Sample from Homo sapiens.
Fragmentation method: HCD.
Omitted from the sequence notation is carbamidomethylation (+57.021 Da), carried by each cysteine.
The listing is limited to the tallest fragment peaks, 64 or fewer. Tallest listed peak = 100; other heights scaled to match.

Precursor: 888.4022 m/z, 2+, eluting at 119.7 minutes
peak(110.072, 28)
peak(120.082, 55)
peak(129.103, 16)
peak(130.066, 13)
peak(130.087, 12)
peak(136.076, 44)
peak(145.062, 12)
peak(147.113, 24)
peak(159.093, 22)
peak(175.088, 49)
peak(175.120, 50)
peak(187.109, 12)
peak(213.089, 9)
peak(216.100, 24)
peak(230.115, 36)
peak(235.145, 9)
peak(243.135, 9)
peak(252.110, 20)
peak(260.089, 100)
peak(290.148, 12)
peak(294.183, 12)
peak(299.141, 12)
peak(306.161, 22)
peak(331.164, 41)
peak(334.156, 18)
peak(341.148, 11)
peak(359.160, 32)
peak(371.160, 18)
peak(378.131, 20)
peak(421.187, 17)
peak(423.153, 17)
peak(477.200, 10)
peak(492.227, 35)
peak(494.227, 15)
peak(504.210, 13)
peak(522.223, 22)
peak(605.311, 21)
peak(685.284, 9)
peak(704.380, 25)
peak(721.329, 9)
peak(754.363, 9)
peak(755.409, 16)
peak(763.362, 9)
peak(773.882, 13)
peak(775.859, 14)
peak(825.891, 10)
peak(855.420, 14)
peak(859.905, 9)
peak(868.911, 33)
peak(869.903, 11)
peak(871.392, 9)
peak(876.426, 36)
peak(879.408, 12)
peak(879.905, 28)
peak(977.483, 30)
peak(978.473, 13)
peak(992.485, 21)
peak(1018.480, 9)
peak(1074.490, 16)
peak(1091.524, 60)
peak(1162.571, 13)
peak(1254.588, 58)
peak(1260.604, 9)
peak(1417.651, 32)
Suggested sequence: SGDVYYNTGDVLAMDR
Reliability: firm
Mods: none
Elemental formula: C75H114N20O28S
Calculated mass: 1774.7832 Da
Error: +3.7 ppm
Share of listed intensity explained: 50%
Bonds covered: 13 of 15
Observed mass: 1774.790 Da
Stretches of unproven order: S1-G2, G9-D10
Peak assignments:
| m/z | ion |
|---|---|
| 136.076 | imm(Y) |
| 145.062 | b(2) |
| 175.120 | y(1) |
| 216.100 | internal NT |
| 260.089 | b(3) |
| 290.148 | y(2) |
| 331.164 | a(4) |
| 341.148 | b(4)-H2O |
| 359.160 | b(4) |
| 421.187 | y(3) |
| 492.227 | y(4) |
| 494.227 | a(5) |
| 504.210 | b(5)-H2O |
| 522.223 | b(5) |
| 605.311 | y(5) |
| 685.284 | b(6) |
| 704.380 | y(6) |
| 876.426 | y(8) |
| 977.483 | y(9) |
| 1074.490 | y(10)-NH3 |
| 1091.524 | y(10) |
| 1254.588 | y(11) |
| 1417.651 | y(12) |